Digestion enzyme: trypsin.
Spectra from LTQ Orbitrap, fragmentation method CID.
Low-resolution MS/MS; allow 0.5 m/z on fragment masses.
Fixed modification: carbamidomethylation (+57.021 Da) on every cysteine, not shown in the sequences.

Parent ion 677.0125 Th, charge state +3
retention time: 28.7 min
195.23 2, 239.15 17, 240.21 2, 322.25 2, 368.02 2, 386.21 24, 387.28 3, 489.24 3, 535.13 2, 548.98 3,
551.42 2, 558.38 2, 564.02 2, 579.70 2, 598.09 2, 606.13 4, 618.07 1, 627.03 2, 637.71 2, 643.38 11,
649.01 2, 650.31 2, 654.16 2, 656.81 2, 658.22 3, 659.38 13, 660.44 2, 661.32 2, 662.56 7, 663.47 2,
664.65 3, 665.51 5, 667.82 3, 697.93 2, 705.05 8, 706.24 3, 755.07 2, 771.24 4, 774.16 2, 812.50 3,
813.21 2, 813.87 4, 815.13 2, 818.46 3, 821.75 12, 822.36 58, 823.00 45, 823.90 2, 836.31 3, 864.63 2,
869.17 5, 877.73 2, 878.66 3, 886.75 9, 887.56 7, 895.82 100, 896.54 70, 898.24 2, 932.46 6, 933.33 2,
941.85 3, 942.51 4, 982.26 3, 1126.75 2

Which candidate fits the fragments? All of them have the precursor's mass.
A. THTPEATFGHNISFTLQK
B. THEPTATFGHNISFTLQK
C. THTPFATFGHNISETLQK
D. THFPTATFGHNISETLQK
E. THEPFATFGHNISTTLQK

Option D, THFPTATFGHNISETLQK. b and y ions matched: 11 for A, 12 for B, 19 for C, 21 for D and 8 for E.

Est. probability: 0.99
Explained peaks: 239.15 is b2, 386.21 is b3, 387.28 is b3 isotope, 489.24 is y4, 643.38 is y17+++, 774.16 is y14++, 812.50 is b15-H2O++, 818.46 is y7, 821.75 is b15++, 822.36 is y15++, 895.82 is y16++, 932.46 is y8, 933.33 is y8 isotope